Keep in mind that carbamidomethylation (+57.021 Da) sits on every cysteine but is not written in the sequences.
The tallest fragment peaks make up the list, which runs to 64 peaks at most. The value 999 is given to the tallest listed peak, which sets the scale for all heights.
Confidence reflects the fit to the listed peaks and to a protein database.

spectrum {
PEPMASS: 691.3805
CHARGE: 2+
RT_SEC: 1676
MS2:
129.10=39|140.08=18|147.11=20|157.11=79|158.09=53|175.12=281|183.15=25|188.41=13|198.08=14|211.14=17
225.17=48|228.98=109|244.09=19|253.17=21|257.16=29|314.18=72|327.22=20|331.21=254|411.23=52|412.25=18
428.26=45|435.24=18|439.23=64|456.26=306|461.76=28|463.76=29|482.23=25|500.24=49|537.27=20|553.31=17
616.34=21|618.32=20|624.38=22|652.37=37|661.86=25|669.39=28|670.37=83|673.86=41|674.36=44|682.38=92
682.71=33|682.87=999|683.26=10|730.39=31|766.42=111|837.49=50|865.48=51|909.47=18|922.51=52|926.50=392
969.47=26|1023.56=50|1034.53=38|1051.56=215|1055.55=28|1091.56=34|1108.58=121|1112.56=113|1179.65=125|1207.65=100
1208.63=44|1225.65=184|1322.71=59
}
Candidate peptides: {"RLGEPVNVGEGVR": 0.99}
Modified residues: none
Elemental formula: C58H100N20O19
Mass error: -0.7 ppm
Share of listed intensity explained: 84%
Backbone bonds with an ion: 12 of 12
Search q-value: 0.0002
Measured neutral mass: 1380.746 Da
Identified fragments: 175.12 = y1 +R; 331.21 = y3 +GV; 616.34 = y6 +VGE; 730.39 = y7 +N; 926.50 = y9 +PV; 463.76 = y9²⁺; 1055.55 = y10 +E; 1112.56 = y11 +G; 1225.65 = y12 +L; 327.22 = b3 +RLG; 456.26 = b4 +E; 553.31 = b5 +P; 652.37 = b6 +V; 766.42 = b7 +N; 865.48 = b8 +V; 922.51 = b9 +G; 461.76 = b9²⁺; 1051.56 = b10 +E; 1108.58 = b11 +G; 1207.65 = b12 +V; 157.11 = y1-H2O; 158.09 = y1-NH3; 257.16 = y2-NH3; 314.18 = y3-NH3; 500.24 = y5-NH3; 909.47 = y9-NH3; 1208.63 = y12-NH3; 253.17 = b2-NH3; 439.23 = b4-NH3; 1034.53 = b10-NH3; 1091.56 = b11-NH3; 428.26 = a4; 624.38 = a6; 837.49 = a8; 1023.56 = a10; 1179.65 = a12; 682.38 = parent-H2O²⁺; 682.87 = parent-NH3²⁺; 244.09 = int(GEG)

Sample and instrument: Conditions of this sample: organism: Metallosphaera javensis and Candidatus Micrarchaeota ARM-1; material: whole cells; treatment: co-culture with symbiont ARM-1. The proteins were cleaved with trypsin. Note that the data were acquired on Orbitrap Exploris 480 with HCD fragmentation.